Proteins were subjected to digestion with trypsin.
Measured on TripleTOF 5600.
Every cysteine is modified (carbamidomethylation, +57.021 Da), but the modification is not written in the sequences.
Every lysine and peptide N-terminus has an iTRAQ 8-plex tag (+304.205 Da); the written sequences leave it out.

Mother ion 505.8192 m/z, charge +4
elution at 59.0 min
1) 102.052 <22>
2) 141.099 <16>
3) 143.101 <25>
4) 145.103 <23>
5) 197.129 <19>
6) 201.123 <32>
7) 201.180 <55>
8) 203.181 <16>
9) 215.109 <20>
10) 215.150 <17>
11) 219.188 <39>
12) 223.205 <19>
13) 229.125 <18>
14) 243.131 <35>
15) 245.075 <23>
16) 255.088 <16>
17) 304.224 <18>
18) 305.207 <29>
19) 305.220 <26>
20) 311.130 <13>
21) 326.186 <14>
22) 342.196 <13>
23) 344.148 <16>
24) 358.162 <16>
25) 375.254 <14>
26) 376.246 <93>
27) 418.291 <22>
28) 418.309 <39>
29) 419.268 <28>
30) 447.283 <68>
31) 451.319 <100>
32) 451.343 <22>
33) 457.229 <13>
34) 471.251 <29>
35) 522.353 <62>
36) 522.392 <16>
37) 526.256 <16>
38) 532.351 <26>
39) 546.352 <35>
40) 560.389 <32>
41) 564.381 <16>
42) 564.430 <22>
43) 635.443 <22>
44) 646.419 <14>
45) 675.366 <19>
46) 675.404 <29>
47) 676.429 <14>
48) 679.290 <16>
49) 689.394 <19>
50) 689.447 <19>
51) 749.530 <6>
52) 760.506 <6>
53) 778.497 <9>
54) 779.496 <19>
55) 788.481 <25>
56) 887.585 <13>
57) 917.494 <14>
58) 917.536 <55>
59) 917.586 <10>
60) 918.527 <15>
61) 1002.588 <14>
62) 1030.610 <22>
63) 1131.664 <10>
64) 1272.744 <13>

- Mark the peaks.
  451.32 [y1]; 522.35 [y2]; 635.44 [y3]; 376.25 [b1]; 447.28 [b2]; 917.54 [b6]; 1030.61 [b7]; 1272.74 [b9]; 778.50 [y11-H2O++]; 358.16 [int(ELD)]

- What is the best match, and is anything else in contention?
  AAIELDLLEIIAK
Estimated probability: 0.99

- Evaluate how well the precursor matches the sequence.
  Theoretical m/z 505.8183; mass error +1.8 ppm.